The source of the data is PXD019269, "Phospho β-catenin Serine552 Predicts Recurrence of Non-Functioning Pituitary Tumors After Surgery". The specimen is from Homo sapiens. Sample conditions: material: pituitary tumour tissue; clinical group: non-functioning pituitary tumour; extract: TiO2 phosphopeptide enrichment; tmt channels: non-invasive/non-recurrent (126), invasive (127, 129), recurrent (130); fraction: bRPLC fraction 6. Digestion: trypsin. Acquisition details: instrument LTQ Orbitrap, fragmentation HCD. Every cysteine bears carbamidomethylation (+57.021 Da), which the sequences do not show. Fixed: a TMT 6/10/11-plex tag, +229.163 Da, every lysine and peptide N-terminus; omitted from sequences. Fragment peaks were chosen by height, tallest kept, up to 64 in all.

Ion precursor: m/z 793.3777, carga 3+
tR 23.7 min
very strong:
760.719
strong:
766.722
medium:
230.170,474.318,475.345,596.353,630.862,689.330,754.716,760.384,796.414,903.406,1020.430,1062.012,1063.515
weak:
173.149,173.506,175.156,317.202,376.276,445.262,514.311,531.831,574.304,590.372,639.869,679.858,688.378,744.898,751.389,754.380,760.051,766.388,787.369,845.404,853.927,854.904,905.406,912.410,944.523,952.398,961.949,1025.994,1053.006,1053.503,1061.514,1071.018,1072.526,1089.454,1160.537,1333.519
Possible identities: {"SQEDSEDS(+79.97)EDKDVK": "99%"}
Mods: phosphorylation on S8; Calculated mass: 2377.1142 Da; Matched intensity: 67%; Bonds covered: 12 of 13; Protein match: Nuclear ubiquitous casein and cyclin-dependent kinase substrate 1 (NUCKS1, Q9H1E3); Location: 54-67; Measured neutral mass: 2377.111 Da; Specificity: one end was not made by the enzyme; Order not shown by the fragments: S5-E6
Fragment ions: 230.170 (cleaved tag); 317.202 (b(1)); 376.276 (y(1)); 445.262 (b(2)); 474.318 (y(4)++); 475.345 (y(2)); 531.831 (y(5)++); 574.304 (b(3)); 590.372 (y(3)); 596.353 (y(6)++); 630.862 (y(7)-H3PO4++); 679.858 (y(7)++); 688.378 (y(8)-H3PO4++); 689.330 (b(4)); 760.719 (prec-H3PO4+++); 787.369 (prec-H2O+++); 796.414 (y(10)-H3PO4++); 845.404 (y(10)++); 853.927 (y(11)-H3PO4++); 903.406 (b(12)-H3PO4++); 905.406 (b(6)); 952.398 (b(12)++); 1020.430 (b(7)); 1089.454 (b(8)-H3PO4); 1333.519 (b(10)-H3PO4)